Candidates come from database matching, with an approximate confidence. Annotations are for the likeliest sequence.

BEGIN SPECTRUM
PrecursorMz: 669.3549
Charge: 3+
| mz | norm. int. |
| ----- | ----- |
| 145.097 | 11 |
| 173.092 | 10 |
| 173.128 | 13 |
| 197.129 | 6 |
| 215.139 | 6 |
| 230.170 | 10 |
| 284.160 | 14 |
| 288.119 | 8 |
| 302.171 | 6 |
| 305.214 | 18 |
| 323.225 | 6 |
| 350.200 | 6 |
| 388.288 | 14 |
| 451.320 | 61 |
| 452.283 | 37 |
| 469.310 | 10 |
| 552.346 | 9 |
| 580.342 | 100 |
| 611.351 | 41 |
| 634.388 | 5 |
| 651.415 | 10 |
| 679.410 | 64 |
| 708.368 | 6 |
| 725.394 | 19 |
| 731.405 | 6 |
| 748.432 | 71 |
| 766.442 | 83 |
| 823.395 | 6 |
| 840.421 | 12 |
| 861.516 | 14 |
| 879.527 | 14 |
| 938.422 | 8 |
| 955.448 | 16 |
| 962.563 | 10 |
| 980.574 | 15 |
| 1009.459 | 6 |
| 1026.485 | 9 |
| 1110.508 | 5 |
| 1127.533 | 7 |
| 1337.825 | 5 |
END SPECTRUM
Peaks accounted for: 451.32 is y1 +K[TMTpro], 611.35 is y2 +C[Carbamidomethyl], 725.39 is y3 +N, 840.42 is y4 +D, 955.45 is y5 +D, 1026.49 is y6 +A, 1127.53 is y7 +T, 452.28 is b1 +[TMTpro]-F, 580.34 is b2 +Q, 679.41 is b3 +V, 766.44 is b4 +S, 879.53 is b5 +I, 980.57 is b6 +T, 708.37 is y3-NH3, 823.40 is y4-NH3, 938.42 is y5-NH3, 1009.46 is y6-NH3, 1110.51 is y7-NH3, 748.43 is b4-H2O, 861.52 is b5-H2O, 962.56 is b6-H2O, 552.35 is a2, 651.42 is a3, 145.10 is int TA-CO, 173.09 is int TA, 197.13 is int IT-H2O, 215.14 is int IT, 284.16 is int SIT-H2O, 288.12 is int TAD, 302.17 is int SIT, 305.21 is tag ion
Match: [TMTpro]-FQVSITADDNC[Carbamidomethyl]K[TMTpro]
Reliability: 99%
Mods: a TMTpro tag on the N-terminus, carbamidomethylation on C11 and a TMTpro tag on K12 | Elemental formula: C74[13C]14H142N18[15N]4O28S | Mass error: -0.3 ppm | Bond coverage: 11 of 11 | Protein match: Blood vessel epicardial substance (BVES, A0A9F2MYN1) | Location: 214-225 | Protein's organism: Python bivittatus | Observed mass: 2005.043 Da | Residues the ladder does not order: none

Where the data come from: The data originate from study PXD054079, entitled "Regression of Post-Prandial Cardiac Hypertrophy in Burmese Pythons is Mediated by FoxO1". Organism: Python bivittatus. The sample: material: heart ventricle tissue; mixed: pooled feeding timepoints (TMT multiplex). The digest was prepared with trypsin. Run on Q Exactive HF-X. The software merged each recognised isotope cluster into one peak at charge 1.